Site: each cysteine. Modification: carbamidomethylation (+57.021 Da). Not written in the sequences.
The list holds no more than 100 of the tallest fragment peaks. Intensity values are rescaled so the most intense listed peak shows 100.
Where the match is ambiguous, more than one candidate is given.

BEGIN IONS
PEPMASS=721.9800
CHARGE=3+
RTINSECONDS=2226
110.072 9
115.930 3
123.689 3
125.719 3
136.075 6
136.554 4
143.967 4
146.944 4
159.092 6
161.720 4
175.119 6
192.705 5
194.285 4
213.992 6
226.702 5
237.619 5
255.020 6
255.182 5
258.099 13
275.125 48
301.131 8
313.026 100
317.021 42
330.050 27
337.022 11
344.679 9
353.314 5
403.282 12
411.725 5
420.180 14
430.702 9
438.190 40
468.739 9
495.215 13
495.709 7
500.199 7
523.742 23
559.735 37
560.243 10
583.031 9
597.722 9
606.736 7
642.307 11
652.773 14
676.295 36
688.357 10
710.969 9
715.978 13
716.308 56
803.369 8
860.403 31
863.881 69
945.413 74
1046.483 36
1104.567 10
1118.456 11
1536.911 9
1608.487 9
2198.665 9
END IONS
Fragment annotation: 175.119 (y1+), 688.357 (y5+), 344.679 (y5++), 803.369 (y6+), 860.403 (y7+), 430.702 (y7++), 1046.483 (y8+), 523.742 (y8++), 863.881 (y14++), 945.413 (y15++), 676.295 (y16+++), 275.125 (b2+), 438.190 (b3+), 495.215 (b8++), 1118.456 (b9+), 559.735 (b9++), 652.773 (b10++), 420.180 (b3-H2O+), 715.978 (precursor-H2O+++), 716.308 (precursor-NH3+++), 301.131 (int HY), 110.072 (immonium H), 136.075 (immonium Y), 159.092 (immonium W)
Hits:
  HHYPPENNEWGDFQTHR 0.90
Mods: none; Calculated mass: 2162.9307 Da; Share of listed intensity explained: 60%; Bonds covered: 9 of 16; Taxon: Homo sapiens; Measured neutral mass: 2162.918 Da

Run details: This sample is of Homo sapiens origin. Proteolysis was carried out with trypsin. Fragmentation = HCD.